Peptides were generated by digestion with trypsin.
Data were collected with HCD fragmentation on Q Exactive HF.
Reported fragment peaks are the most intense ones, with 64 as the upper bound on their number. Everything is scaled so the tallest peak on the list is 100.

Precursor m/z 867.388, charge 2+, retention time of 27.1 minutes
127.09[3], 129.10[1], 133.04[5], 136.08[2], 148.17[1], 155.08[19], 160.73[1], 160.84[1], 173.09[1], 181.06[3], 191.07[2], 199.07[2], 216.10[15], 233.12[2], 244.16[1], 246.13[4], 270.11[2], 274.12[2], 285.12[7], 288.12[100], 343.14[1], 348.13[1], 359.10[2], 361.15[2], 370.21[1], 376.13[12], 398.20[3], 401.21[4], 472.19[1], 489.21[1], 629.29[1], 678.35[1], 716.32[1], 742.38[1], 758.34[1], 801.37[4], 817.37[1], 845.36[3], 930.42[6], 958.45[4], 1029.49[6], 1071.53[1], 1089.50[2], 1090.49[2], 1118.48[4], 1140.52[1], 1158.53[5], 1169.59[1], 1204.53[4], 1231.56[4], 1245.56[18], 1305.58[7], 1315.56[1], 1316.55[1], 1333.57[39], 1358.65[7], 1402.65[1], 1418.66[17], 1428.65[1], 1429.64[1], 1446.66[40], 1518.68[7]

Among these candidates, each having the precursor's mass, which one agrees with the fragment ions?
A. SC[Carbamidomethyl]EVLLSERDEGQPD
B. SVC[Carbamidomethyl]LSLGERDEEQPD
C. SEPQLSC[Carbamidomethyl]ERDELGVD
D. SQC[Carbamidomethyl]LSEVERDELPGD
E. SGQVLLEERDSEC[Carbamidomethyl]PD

Answer: D

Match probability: 99%
Assigned peaks:
288.12	y(3)
1446.66	b(12)
1333.57	b(11)
155.08	internal-PG
1245.56	y(11)
1418.66	a(12)
216.10	b(2)
376.13	b(3)
1305.58	a(11)
1518.68	y(13)
1358.65	y(12)
1029.49	y(9)
930.42	y(8)
133.04	C(cam) immonium
1158.53	y(10)
1204.53	b(10)
401.21	y(4)
801.37	y(7)
246.13	internal-C[Carbamidomethyl]L-28
127.09	internal-PG-28
274.12	internal-C[Carbamidomethyl]L
199.07	b(2)-17
270.11	y(3)-18
191.07	y(2)
361.15	internal-C[Carbamidomethyl]LS
359.10	b(3)-17
1089.50	b(9)
489.21	b(4)
1429.64	b(12)-17
1428.65	b(12)-18
1316.55	b(11)-17
472.19	b(4)-17
348.13	a(3)
1140.52	y(10)-18
1315.56	b(11)-18
343.14	internal-C[Carbamidomethyl]LS-18